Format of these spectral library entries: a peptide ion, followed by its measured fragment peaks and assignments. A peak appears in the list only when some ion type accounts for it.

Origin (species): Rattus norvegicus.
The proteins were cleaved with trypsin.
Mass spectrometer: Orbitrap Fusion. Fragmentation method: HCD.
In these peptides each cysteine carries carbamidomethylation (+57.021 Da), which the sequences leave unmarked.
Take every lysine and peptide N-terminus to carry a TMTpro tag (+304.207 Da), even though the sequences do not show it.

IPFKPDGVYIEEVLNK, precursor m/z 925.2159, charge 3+
120.081 118 [imm F]
136.076 117 [imm Y]
305.214 930 [whole tag]
390.304 434 [a1]
418.299 987 [b1]
451.320 1000 [y1]
547.865 154 [b4 2+]
565.363 287 [y2]
653.904 152 [b6 2+]
677.430 169 [int(PFK)]
678.446 199 [y3]
731.947 93 [b8 2+]
732.451 102 [b8 2+ 13C]
777.516 87 [y4]
813.480 121 [b9 2+]
889.510 113 [int(PFKPD)]
Match probability: 99%